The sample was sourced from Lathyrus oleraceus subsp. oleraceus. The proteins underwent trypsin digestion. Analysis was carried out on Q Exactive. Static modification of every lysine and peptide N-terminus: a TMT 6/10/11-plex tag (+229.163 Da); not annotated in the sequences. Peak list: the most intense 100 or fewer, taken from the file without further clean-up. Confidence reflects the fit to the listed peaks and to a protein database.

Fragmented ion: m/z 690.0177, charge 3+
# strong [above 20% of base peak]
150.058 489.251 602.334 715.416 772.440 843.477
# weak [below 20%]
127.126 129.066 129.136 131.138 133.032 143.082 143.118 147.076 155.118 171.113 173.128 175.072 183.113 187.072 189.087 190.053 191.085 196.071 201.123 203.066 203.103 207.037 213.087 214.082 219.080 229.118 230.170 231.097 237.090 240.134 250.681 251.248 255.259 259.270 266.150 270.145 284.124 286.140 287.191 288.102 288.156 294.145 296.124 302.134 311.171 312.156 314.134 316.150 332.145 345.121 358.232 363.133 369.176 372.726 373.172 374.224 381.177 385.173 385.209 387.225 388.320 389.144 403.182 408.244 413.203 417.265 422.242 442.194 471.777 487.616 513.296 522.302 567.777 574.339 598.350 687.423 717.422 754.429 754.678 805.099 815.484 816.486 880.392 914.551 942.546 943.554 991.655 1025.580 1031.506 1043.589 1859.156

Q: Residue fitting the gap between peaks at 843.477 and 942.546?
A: They sit 99.069 apart, and that matches valine (V) (residue mass 99.068).

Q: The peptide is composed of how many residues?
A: The peptide has 19 residues.

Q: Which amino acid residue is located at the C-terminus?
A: M (methionine).

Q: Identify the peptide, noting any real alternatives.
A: GSDILGAVTETVSDIGSSM - high, 99%

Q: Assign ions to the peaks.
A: y1+ at 150.058 | y2+ at 237.090 | b1+ at 287.191 | b2+ at 374.224 | b3+ at 489.251 | b4+ at 602.334 | b5+ at 715.416 | b6+ at 772.440 | b7+ at 843.477 | b8+ at 942.546 | b9+ at 1043.589 | y2-H2O+ at 219.080 | y4-H2O+ at 363.133 | b6-H2O+ at 754.429 | b9-H2O+ at 1025.580 | a4+ at 574.339 | a5+ at 687.423 | a7+ at 815.484 | a8+ at 914.551 | internal GA at 129.066 | internal LG-CO at 143.118 | internal SS-CO at 147.076 | internal LG at 171.113 | internal VT-CO at 173.128 | internal SS at 175.072 | internal VT-H2O at 183.113 | internal VT at 201.123 | internal SD at 203.066 | internal TE-CO at 203.103 | internal TE-H2O at 213.087 | internal DI at 229.118 | internal TE at 231.097 | internal TVS-H2O at 270.145 | internal VSD-H2O at 284.124 | internal DIG at 286.140 | internal TVS at 288.156 | internal VSD at 302.134 | internal TET-H2O at 314.134 | internal SDI at 316.150 | internal TET at 332.145 | internal SDIG at 373.172 | internal TVSD at 403.182 | whole tag at 230.170 | reporter ion at 127.126 | reporter ion at 129.136 | reporter ion at 131.138 | a7+ isotope at 816.486 | b8+ isotope at 943.554

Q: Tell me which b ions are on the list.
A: b1, b2, b3, b4, b5, b6, b7, b8 and b9.